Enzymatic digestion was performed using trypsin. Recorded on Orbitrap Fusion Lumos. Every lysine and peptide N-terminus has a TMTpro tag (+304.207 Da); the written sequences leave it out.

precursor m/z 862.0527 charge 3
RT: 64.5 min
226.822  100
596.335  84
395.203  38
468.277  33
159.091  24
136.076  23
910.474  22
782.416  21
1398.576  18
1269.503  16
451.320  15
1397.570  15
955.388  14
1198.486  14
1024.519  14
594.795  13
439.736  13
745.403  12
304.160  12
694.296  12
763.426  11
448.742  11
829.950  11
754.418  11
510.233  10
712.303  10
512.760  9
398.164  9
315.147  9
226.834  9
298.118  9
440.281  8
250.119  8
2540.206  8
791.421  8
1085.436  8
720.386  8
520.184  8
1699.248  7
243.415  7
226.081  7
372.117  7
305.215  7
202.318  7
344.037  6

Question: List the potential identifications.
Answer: YQWQNYGAANENEW[Oxidation]DGYR
P(correct): 90%
Close rivals: nothing close

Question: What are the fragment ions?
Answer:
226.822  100 ?
596.335  84 b2
395.203  38 y3
468.277  33 b1
159.091  24 imm. W
136.076  23 imm. Y
910.474  22 b4
782.416  21 b3
1398.576  18 y12 isotope
1269.503  16 y10
451.320  15 ?
1397.570  15 y12
955.388  14 y7
1198.486  14 y9
1024.519  14 b5
594.795  13 ?
439.736  13 ?
745.403  12 ?
304.160  12 ?
694.296  12 y5-H2O
763.426  11 ?
448.742  11 ?
829.950  11 ?
754.418  11 a3
510.233  10 y4
712.303  10 y5
512.760  9 ?
398.164  9 ?
315.147  9 int QW
226.834  9 ?
298.118  9 ?
440.281  8 a1
250.119  8 ?
2540.206  8 ?
791.421  8 ?
1085.436  8 ?
720.386  8 ?
520.184  8 ?
1699.248  7 ?
243.415  7 ?
226.081  7 ?
372.117  7 ?
305.215  7 whole tag
202.318  7 ?
344.037  6 ?

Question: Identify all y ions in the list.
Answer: y3, y4, y5, y7, y9, y10 and y12.

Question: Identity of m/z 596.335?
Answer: m/z 596.335 = b2; the first 2 residues (YQ), charge 1+.

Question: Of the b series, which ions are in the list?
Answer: b1, b2, b3, b4 and b5.